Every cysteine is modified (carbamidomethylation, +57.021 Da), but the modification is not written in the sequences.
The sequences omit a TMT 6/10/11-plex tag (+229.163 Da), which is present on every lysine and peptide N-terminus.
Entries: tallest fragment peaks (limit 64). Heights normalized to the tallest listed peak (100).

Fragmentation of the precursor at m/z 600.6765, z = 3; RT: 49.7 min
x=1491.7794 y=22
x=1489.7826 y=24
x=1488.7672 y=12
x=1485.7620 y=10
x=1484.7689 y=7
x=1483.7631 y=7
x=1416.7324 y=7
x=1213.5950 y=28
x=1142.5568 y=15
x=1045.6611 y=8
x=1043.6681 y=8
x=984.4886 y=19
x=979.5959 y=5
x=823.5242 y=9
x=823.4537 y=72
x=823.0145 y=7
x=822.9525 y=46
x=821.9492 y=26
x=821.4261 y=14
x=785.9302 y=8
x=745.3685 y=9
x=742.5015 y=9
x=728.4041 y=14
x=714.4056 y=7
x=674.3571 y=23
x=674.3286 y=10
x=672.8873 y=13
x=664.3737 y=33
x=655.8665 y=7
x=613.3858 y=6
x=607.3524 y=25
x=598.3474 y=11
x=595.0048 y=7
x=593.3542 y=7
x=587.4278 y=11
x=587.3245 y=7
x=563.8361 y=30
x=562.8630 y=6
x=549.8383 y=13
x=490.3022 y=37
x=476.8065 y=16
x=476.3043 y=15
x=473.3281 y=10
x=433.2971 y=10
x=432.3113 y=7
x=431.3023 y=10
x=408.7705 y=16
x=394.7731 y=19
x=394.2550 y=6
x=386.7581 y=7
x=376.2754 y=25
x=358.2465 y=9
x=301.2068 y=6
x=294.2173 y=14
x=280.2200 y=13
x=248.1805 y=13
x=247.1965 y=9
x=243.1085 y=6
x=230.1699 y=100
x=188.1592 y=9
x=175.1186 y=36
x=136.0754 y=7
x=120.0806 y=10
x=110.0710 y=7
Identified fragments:
y1+ +R: 175.1186
y5+: 587.3245
y6+ +S: 674.3571
y7+ +F: 821.4261
y8+ +Y: 984.4886
y10+ +GT: 1142.5568
y11+ +A: 1213.5950
b1+ +K: 587.4278
b1++: 294.2173
b3++ +AG: 358.2465
b4++ +T: 408.7705
b5+ +Y: 979.5959
b5++: 490.3022
b6++ +F: 563.8361
b7++ +S: 607.3524
b8++ +N: 664.3737
b9++ +Q: 728.4041
b7-H2O++: 598.3474
b8-NH3++: 655.8665
parent-NH3+++: 595.0048
imm. F: 120.0806
imm. Y: 136.0754
tag ion: 230.1699
Best match: KAGTYFSNQAVR
Conf.: high, 99%
PTMs: only the fixed ones
Formula: C75[13C]8H132N20[15N]2O22
Mass error: -1.0 ppm
Share of listed intensity explained: 47%
Bond coverage: 10 of 11
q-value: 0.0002
Organism: Homo sapiens

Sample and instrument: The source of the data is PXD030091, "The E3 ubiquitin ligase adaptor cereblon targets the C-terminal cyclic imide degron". Organisms in this study: Homo sapiens and Bos taurus. The study maps C-terminal cyclic imide post-translational modifications in proteins and tests whether the E3 ligase adaptor cereblon recognises them as degrons. Proteomes of tissues (red blood cells, bovine lens) and human cell lines were profiled by TMT-labelled quantitative proteomics to see how cereblon regulates these modifications globally. Recorded for this sample: strain: MM.1S; material: cells. Digestion enzyme: trypsin. For these measurements the instrument was Orbitrap Fusion Lumos and fragmentation was done by HCD.